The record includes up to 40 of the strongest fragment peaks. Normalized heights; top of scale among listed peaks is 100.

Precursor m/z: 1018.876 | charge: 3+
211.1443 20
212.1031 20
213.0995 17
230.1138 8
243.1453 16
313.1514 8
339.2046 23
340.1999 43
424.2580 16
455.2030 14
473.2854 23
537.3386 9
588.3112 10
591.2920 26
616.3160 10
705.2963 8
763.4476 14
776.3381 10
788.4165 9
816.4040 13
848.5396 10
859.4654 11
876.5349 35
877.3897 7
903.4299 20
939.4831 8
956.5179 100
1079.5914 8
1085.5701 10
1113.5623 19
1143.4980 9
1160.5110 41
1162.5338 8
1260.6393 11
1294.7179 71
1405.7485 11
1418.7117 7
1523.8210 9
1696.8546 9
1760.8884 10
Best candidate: ARDFTPGASPLFGTLTQPLQPATVDIQGR 0.90
Mods: none; Molecular formula: C136H216N38O42; Monoisotopic mass: 3053.5934 Da; Share of listed intensity explained: 61%; Cleavages seen: 13 of 28; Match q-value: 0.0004; Organism: Nitrospira moscoviensis; Measured neutral mass: 3053.606 Da
Ions assigned: PL internal (211.1443), TQ-18 internal (212.1031), TQ internal (230.1138), PGAS internal (313.1514), QPL internal (339.2046), y4 (473.2854), y5 (588.3112), b5 (591.2920), y7 (788.4165), b8 (816.4040), y8 (859.4654), b9 (903.4299), y9-17 (939.4831), y9 (956.5179), a11 (1085.5701), b11 (1113.5623), b12 (1260.6393), y12 (1294.7179), y13-17 (1405.7485), b14 (1418.7117), y14 (1523.8210), b17 (1760.8884)

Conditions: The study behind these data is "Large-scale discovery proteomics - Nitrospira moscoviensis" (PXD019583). Sample origin: Nitrospira moscoviensis. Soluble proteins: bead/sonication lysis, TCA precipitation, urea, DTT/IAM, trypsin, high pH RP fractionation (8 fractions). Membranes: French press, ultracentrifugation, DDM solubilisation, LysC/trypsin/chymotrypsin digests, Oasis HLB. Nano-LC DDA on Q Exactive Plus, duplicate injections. Sample details: strain: M-1; genome: NZ_CP011801.1; material: cells; medium: NOB mineral salts medium with nitrite; setting: membrane bioreactor, steady state; extract: membrane protein fraction (DDM solubilised). The protease used was trypsin.